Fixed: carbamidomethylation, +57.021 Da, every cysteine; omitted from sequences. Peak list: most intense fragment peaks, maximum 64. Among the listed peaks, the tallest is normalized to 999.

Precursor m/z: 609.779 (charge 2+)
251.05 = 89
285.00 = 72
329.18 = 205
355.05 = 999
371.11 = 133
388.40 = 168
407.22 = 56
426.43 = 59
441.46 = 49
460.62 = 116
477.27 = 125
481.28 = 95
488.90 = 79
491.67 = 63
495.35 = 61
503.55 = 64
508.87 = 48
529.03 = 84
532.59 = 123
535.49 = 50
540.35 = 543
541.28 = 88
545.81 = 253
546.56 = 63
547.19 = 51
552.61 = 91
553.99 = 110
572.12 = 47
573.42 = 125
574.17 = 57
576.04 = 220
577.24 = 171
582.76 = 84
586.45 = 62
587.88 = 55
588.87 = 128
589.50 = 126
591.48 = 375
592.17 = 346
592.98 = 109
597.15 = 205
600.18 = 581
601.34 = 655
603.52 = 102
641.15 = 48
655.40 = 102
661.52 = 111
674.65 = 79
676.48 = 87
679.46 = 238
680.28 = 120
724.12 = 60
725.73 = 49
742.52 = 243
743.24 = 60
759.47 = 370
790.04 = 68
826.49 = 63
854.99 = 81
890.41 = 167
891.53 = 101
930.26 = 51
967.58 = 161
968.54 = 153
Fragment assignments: 329.18 (y3 +PGR) | 540.35 (y5 +PN) | 655.40 (y6 +D) | 742.52 (y7 +S) | 545.81 (y10^2 +YGQ) | 477.27 (b5) | 679.46 (b7 +SD) | 890.41 (b9 +PN) | 547.19 (b6-NH3) | 541.28 (y5+i) | 680.28 (b7+i) | 891.53 (b9+i)
Putative peptide: AGYGQSDPNPGR
Estimated probability: 99%
Molecular formula: C50H75N17O19
Theoretical neutral mass: 1217.5425 Da
Cleavages seen: 5 of 11
Source protein: AB hydrolase-1 domain-containing protein (KP509_23G044100, A0A8T2S1L4)
Position in protein: 130-141
Species: Ceratopteris richardii

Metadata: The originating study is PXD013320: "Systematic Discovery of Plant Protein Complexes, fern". The sample material stems from Ceratopteris richardii. The sample: run type: fraction series; material: frond extract; extract: native extract, size exclusion chromatography. Proteins were subjected to digestion with trypsin. Mass spectrometer used: Orbitrap Fusion. MS2 resolution: low (0.5 m/z tolerance).